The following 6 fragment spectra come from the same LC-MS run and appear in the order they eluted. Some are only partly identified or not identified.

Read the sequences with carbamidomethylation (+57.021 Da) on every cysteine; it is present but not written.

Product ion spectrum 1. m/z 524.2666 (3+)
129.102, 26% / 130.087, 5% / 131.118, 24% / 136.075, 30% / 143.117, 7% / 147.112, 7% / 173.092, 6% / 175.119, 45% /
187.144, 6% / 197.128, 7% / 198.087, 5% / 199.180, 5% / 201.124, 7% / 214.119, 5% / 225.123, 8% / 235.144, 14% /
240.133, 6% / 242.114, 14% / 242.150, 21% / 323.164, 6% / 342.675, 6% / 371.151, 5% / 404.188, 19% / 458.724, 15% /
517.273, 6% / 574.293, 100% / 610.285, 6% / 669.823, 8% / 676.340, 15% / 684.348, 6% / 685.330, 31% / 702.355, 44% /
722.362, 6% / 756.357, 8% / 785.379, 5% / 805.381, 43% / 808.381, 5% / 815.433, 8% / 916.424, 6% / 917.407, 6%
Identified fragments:
* 175.12 = y1 +R
* 404.19 = y3 +ND
* 517.27 = y4 +L
* 574.29 = y5 +G
* 702.36 = y6 +Q
* 815.43 = y7 +L
* 722.36 = y12^2
* 242.11 = b2 +[Delta:H(2)C(2)]-TN
* 371.15 = b3 +E
* 756.36 = b6 +KEQ
* 684.35 = y6-H2O
* 685.33 = y6-NH3
* 342.68 = y6-H2O^2
* 610.29 = b5-H2O
* 214.12 = a2
* 242.15 = internal-QL
Interpretation: [Delta:H(2)C(2)]-TNEKEQLQGLNDR (highly likely, 85%); else none of these (less likely, 15%)
Explained intensity: 55% | Bond coverage: 9 of 12 | Observed mass: 1569.778 Da

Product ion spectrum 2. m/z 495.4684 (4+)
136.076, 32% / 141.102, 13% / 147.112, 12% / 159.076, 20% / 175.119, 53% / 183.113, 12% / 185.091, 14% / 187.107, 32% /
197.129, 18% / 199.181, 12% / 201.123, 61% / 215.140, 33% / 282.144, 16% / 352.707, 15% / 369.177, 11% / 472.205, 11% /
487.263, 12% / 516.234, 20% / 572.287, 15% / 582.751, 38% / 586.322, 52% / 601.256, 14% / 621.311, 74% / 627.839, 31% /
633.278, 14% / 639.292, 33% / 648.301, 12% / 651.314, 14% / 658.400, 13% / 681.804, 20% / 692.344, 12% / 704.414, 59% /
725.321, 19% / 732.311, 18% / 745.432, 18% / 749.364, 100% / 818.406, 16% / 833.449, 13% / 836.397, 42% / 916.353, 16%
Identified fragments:
* 175.12 = y1 +R
* 572.29 = y4 +SFY
* 732.31 = y5 +C
* 582.75 = y9^2
* 633.28 = y10^2 +T
* 681.80 = y11^2 +P
* 725.32 = y12^2 +S
* 516.23 = y13^3 +P
* 369.18 = b4-CH4SO
* 282.14 = internal-PSP
* 136.08 = imm. Y
Interpretation: M[Oxidation]N[Deamidated]GLPSPTHSAHCSFYR (highly likely, 90%)
Explained intensity: 25% | Bond coverage: 8 of 16 | Observed mass: 1977.844 Da

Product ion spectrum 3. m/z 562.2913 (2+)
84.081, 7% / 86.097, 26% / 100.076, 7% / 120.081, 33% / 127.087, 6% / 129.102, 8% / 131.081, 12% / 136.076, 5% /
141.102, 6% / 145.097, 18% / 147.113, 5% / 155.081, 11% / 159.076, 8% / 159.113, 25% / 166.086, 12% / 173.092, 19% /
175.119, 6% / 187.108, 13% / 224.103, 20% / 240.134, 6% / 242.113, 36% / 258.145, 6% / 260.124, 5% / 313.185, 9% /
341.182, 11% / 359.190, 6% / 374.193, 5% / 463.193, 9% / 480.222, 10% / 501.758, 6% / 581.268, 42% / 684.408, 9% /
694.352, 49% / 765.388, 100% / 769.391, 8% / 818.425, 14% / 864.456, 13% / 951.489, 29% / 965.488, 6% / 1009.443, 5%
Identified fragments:
* 175.12 = y1 +R
* 480.22 = y3 +W[Dioxidation]S
* 581.27 = y4 +T
* 694.35 = y5 +L
* 765.39 = y6 +A
* 864.46 = y7 +V
* 951.49 = y8 +S
* 173.09 = b2 +AT
* 260.12 = b3 +S
* 359.19 = b4 +V
* 463.19 = y3-NH3
* 374.19 = y6-H2O^2
* 155.08 = b2-H2O
* 242.11 = b3-H2O
* 341.18 = b4-H2O
* 145.10 = a2
* 159.11 = internal-SV-CO
* 187.11 = internal-SV
* 240.13 = internal-SVA-H2O
* 258.15 = internal-SVA
* 86.10 = imm. L/I
Interpretation: ATSVALTW[Dioxidation]SR (highly likely, 90%)
Explained intensity: 70% | Bond coverage: 7 of 9 | Observed mass: 1122.568 Da

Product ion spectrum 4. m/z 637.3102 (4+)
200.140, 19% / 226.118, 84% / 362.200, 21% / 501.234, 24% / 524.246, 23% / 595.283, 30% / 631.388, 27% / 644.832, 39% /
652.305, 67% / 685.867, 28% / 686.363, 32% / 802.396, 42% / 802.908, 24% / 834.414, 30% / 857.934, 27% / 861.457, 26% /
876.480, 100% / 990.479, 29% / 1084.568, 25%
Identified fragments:
* 362.20 = y3 +NTK
* 631.39 = y5 +LR
* 861.46 = y7 +N[Deamidated]D
* 990.48 = y8 +E
* 644.83 = y11^2 +GQL
* 802.40 = y14^2 +DSI
* 524.25 = b5
* 595.28 = b6 +A
* 652.31 = b7 +G
Interpretation: HSAEVAGYQDSIGQLEN[Deamidated]DLRNTK (more likely than not, 80%); else HSAEVAGYQDSIGQLENDLRN[Deamidated]TK (less likely, 5%); else none of these (less likely, 15%)
Same sequence; the site is what is uncertain.
Protein match: Alpha-internexin (INA, Q16352) | Residues: 347-369 | Taxon: Homo sapiens | Observed mass: 2545.212 Da

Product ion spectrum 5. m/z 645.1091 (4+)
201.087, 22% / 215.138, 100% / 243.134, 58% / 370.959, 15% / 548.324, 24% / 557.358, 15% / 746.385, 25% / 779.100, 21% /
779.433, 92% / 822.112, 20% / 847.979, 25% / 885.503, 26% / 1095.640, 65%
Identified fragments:
* 885.50 = y9
* 1095.64 = y11 +PL
* 548.32 = y11^2
* 779.10 = y23^3
* 822.11 = y24^3 +E
* 243.13 = b2 +IE
* 215.14 = a2
* 201.09 = internal-EA
Interpretation: IEAEEAIKGLN[Deamidated]GQKPLGAAEPITVK (about even, 55%); else none of these (about even, 45%)
Observed mass: 2576.407 Da

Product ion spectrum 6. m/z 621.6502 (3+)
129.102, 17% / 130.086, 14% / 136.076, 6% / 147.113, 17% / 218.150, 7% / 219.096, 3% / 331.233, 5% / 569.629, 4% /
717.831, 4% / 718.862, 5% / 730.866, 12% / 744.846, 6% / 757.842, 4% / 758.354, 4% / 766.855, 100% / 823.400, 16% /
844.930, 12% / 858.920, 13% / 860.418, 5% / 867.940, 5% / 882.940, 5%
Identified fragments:
* 147.11 = y1 +K
* 218.15 = y2 +A
* 331.23 = y3 +I
* 766.86 = b14^2
* 823.40 = b15^2 +I
* 858.92 = b16^2 +A
* 129.10 = y1-H2O
* 130.09 = y1-NH3
* 758.35 = b14-NH3^2
Interpretation: VKN[Deamidated]LTEEMAGLDETIAK (about even, 45%); else none of these (about even, 55%)
Observed mass: 1861.929 Da

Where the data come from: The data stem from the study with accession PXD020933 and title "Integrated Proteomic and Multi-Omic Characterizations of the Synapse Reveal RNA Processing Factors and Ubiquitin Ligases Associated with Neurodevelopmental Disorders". Organisms in this study: Homo sapiens and Mus musculus. The study maps the composition of the excitatory synapse by proteomics of postsynaptic density (PSD) preparations from human iPSC-derived induced neurons and third-trimester fetal human cortex. It also maps the interactors of the neurodevelopmental disorder proteins CUL3 and DDX3X by immunoprecipitation from adult mouse cortex, with IgG as control. Cleaved with trypsin. MS2 spectra: HCD, acquired on Q Exactive.